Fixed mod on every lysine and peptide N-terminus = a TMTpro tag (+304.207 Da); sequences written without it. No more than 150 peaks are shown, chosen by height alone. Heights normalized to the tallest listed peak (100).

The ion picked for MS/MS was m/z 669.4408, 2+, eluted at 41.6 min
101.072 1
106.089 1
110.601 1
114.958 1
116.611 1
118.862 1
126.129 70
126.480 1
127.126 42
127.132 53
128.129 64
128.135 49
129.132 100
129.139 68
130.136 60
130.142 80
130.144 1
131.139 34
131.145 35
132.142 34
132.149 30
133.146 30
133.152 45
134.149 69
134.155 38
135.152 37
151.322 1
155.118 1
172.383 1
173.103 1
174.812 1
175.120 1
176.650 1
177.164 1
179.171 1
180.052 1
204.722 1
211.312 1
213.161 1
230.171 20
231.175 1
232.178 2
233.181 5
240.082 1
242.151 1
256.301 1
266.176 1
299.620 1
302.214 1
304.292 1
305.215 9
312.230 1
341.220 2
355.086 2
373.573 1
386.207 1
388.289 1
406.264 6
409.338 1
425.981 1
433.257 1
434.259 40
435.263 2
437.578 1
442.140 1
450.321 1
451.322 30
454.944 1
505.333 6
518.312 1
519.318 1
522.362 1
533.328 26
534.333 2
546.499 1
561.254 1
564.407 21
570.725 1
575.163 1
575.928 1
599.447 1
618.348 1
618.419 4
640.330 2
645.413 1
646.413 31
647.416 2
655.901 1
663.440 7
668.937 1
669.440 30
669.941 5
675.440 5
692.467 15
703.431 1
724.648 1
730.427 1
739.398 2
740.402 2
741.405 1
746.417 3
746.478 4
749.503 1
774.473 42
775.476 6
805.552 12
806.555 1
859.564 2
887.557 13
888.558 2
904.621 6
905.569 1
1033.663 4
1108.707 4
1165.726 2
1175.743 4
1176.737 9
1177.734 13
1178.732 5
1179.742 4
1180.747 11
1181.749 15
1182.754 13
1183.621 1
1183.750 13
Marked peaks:
451.322: y1 +K
564.407: y2 +L
692.467: y4 +GA
805.552: y5 +I
904.621: y6 +V
434.259: b1 +E
533.328: b2 +V
646.413: b3 +I
703.431: b4 +G
774.473: b5 +A
887.557: b6 +L
675.440: y4-NH3
406.264: a1
505.333: a2
618.419: a3
746.478: a5
859.564: a6
669.440: precursor++
213.161: int VI
242.151: int IGA
341.220: int VIGA
305.215: cleaved tag
126.129: reporter
127.126: reporter
127.132: reporter
128.129: reporter
128.135: reporter
129.132: reporter
129.139: reporter
130.136: reporter
130.142: reporter
130.144: reporter
131.139: reporter
131.145: reporter
132.142: reporter
132.149: reporter
133.146: reporter
133.152: reporter
134.149: reporter
134.155: reporter
135.152: reporter
435.263: b1 13C
534.333: b2 13C
647.416: b3 13C
669.941: precursor++ 13C
775.476: b5 13C
806.555: y5 13C
888.558: b6 13C
Assignment: EVIGALK
Certainty: tentative, 45%
Could also be: EVLGALK (tentative, 45%)
Leucine and isoleucine cannot be told apart here.

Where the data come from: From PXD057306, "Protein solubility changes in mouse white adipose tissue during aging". The material is from Mus musculus. The sample: run type: fraction series; material: white adipose tissue; fraction: basic pH reverse phase fraction 34. Protease: trypsin. MS instrument: Q Exactive HF | fragmentation: HCD.